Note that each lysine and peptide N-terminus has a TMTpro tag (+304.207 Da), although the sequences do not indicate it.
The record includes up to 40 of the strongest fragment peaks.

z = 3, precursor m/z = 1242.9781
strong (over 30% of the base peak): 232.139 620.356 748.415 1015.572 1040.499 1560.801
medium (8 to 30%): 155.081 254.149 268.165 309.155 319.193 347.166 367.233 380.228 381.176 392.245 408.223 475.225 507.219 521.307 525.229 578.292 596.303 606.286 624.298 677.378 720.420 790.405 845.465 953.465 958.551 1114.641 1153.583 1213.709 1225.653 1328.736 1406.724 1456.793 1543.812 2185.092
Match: SLDGAPIGVVDQSPPGEGSVPGPGVISYTTIQDGR
P(correct): 99%
Runners-up: none
Mods: only the fixed ones
Molecular formula: C156[13C]7H261N41[15N]2O56
Precursor error: +1.4 ppm
Explained intensity: 83%
Backbone bonds with an ion: 21 of 34
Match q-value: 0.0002
Protein: Band 4.1-like protein 2 (Epb41l2, O70318)
Residues: 543-577
Taxon: Mus musculus
Precursor neutral mass: 3725.912 Da
Identified fragments:
155.08 → internal-PG
232.14 → y_2
254.15 → internal-VPG
268.17 → internal-PIG
309.16 → internal-PGPG
347.17 → y_3
367.23 → internal-PIGV
381.18 → internal-PPGE
392.25 → b_1
408.22 → internal-PGPGV
475.23 → y_4
521.31 → internal-PGPGVI
525.23 → internal-PPGEGS
620.36 → b_3
677.38 → b_4
720.42 → a_5
748.42 → b_5
790.41 → y_7
845.47 → b_6
953.47 → y_8
958.55 → b_7
1015.57 → b_8
1040.50 → y_9
1114.64 → b_9
1153.58 → y_10
1213.71 → b_10
1328.74 → b_11
1406.72 → y_13
1456.79 → b_12
1543.81 → b_13
1560.80 → y_15

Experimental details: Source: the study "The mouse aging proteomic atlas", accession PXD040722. In terms of species, the sample is from Mus musculus. Sample conditions: strain: C57BL/6J; genotype: wild type; mixed in run: ages 6, 15, 24 and 30 months. enzyme=trypsin. The measurements were made on Orbitrap Fusion Lumos.